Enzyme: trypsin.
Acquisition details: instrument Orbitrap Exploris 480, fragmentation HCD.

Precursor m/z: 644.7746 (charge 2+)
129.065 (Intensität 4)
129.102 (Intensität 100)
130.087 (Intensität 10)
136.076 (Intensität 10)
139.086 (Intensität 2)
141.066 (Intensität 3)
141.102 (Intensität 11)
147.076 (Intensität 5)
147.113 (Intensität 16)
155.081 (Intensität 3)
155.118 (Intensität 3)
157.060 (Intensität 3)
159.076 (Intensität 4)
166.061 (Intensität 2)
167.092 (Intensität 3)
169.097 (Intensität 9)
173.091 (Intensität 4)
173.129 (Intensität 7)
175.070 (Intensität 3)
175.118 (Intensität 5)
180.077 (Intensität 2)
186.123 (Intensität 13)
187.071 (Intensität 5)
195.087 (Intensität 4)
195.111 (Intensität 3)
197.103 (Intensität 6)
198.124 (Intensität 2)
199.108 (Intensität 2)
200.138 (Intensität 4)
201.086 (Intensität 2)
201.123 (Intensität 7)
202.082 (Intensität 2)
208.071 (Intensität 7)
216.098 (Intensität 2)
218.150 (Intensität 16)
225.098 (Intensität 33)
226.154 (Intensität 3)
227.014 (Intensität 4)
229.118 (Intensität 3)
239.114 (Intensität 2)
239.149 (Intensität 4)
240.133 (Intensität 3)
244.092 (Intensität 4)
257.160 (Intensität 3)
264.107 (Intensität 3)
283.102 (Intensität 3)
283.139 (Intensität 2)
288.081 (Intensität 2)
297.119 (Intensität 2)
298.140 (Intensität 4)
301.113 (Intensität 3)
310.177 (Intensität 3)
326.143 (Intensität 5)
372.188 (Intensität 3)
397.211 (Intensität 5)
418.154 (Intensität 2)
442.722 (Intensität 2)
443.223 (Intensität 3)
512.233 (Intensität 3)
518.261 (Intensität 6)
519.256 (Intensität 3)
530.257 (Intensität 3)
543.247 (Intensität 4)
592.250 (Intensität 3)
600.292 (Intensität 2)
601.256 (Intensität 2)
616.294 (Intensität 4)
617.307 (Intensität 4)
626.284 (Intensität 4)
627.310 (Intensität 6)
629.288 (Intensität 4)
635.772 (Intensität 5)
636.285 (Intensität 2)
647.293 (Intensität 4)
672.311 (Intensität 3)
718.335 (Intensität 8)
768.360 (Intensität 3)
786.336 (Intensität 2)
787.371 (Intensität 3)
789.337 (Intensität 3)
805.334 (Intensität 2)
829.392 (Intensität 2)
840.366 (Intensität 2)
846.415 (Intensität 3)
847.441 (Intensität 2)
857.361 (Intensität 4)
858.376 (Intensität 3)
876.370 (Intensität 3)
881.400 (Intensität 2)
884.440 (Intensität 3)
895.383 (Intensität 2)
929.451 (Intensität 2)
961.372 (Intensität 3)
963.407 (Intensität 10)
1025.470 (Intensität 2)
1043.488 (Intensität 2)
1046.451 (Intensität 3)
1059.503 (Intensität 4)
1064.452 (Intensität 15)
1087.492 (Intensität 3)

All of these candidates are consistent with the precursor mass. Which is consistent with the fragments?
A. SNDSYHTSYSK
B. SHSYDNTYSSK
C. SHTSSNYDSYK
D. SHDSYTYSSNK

C

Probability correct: 99%
Fragment matches:
y1-H2O+	129.102
b2+	225.098
y1+	147.113
y9+	1064.452
Y immonium	136.076
y8+	963.407
y1-NH3+	130.087
a2+	197.103
b3+	326.143
y3+	397.211
p-H2O++	635.772
y7+	876.370
y10-H2O++	592.250
y4+	512.233
y9-H2O+	1046.451
y6+	789.337
y2+	310.177
y7-H2O+	858.376
b9-H2O+	961.372
y10++	601.256